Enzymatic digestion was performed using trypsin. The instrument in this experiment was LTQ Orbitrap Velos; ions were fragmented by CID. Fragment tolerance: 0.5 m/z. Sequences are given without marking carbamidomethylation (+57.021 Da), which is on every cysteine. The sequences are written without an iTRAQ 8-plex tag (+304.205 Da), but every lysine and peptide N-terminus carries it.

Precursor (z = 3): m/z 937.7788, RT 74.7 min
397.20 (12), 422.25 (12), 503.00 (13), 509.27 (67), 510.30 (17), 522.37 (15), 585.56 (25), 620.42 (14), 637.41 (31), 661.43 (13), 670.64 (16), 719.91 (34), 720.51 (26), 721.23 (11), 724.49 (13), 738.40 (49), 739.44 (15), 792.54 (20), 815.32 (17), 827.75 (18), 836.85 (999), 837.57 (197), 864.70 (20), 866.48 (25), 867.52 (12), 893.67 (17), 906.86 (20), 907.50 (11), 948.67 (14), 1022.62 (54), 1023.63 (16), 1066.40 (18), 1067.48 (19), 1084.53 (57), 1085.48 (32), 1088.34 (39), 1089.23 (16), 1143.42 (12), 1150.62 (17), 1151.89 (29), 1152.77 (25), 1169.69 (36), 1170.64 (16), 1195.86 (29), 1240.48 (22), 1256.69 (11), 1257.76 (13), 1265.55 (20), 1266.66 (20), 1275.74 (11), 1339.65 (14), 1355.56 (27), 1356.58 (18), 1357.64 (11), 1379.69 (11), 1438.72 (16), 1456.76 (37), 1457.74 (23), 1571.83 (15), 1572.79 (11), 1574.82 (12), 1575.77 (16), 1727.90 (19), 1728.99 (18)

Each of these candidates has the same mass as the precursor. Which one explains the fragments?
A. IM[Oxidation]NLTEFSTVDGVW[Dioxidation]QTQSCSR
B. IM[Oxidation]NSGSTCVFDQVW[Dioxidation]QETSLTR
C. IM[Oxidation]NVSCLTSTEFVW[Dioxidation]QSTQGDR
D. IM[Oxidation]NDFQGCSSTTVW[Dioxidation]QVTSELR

Option A, IM[Oxidation]NLTEFSTVDGVW[Dioxidation]QTQSCSR. Matched b and y ion counts: 18 for A, 2 for B, 3 for C and 2 for D.

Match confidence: 0.90
Peak labels:
m/z 509.27: y4
m/z 510.30: y4+i
m/z 585.56: b7^2
m/z 637.41: y5
m/z 738.40: y6
m/z 739.44: y6+i
m/z 866.48: y7
m/z 867.52: y7+i
m/z 1022.62: b6
m/z 1023.63: b6+i
m/z 1084.53: y8
m/z 1085.48: y8+i
m/z 1088.34: b16^2
m/z 1169.69: b7
m/z 1170.64: b7+i
m/z 1195.86: b18^2
m/z 1240.48: y10
m/z 1355.56: y11
m/z 1356.58: y11+i
m/z 1456.76: b10
m/z 1457.74: b10+i
m/z 1571.83: b11
m/z 1572.79: b11+i
m/z 1727.90: b13
m/z 1728.99: b13+i